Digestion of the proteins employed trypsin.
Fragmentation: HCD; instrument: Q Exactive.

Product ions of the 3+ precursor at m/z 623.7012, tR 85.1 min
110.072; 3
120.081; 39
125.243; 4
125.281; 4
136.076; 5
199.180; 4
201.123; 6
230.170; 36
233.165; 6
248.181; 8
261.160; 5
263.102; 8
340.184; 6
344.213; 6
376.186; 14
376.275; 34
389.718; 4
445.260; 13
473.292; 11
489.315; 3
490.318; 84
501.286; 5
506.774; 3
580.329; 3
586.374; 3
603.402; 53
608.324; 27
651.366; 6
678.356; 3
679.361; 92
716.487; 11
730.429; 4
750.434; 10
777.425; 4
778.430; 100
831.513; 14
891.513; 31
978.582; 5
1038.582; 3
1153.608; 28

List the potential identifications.
(+229.16)-NTYAVLFDIINK(+229.16)
Conf.: firm, 99%

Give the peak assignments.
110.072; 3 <?>
120.081; 39 <Imm-F>
125.243; 4 <?>
125.281; 4 <?>
136.076; 5 <Imm-Y>
199.180; 4 <?>
201.123; 6 <?>
230.170; 36 <intact tag>
233.165; 6 <internal-LF-CO>
248.181; 8 <?>
261.160; 5 <internal-LF>
263.102; 8 <internal-FD>
340.184; 6 <?>
344.213; 6 <b1>
376.186; 14 <internal-LFD>
376.275; 34 <y1>
389.718; 4 <?>
445.260; 13 <b2>
473.292; 11 <y2-NH3>
489.315; 3 <?>
490.318; 84 <y2>
501.286; 5 <?>
506.774; 3 <?>
580.329; 3 <a3>
586.374; 3 <y3-NH3>
603.402; 53 <y3>
608.324; 27 <b3>
651.366; 6 <a4>
678.356; 3 <?>
679.361; 92 <b4>
716.487; 11 <y4>
730.429; 4 <?>
750.434; 10 <a5>
777.425; 4 <?>
778.430; 100 <b5>
831.513; 14 <y5>
891.513; 31 <b6>
978.582; 5 <y6>
1038.582; 3 <b7>
1153.608; 28 <b8>